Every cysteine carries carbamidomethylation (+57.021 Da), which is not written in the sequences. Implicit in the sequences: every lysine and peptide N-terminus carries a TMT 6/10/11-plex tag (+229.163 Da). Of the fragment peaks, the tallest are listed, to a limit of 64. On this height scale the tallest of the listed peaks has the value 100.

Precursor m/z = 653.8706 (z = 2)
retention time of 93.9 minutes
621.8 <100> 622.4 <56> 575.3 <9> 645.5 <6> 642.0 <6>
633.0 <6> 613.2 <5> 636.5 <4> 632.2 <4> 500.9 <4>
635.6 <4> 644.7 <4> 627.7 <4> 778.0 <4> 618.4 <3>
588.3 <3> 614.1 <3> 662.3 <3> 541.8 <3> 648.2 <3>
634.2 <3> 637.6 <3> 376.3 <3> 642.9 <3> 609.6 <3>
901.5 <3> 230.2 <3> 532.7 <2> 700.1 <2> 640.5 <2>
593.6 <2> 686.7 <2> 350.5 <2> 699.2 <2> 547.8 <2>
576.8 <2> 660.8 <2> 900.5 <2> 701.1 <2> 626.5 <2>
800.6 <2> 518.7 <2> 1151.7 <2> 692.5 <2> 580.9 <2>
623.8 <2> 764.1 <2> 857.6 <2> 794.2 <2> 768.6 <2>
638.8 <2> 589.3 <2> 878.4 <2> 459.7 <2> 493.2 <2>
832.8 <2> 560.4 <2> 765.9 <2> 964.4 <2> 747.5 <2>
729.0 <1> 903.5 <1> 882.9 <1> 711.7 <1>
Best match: LM[Oxidation]QLTNVSR (probable, 90%)
Chemical formula: C52[13C]4H100N15[15N]O17S
Precursor error: -0.9 ppm
Bonds covered: 1 of 8
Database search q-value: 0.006
Species: Homo sapiens
Neutral mass: 1305.727 Da
What each peak is: 618.4: b3

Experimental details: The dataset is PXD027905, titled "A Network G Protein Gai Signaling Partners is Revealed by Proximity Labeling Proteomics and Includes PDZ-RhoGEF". Species sampled: Homo sapiens. Protease used: trypsin. MS2 spectra: CID, acquired on Orbitrap Fusion. The fragment scans are low resolution (about ±0.5 m/z).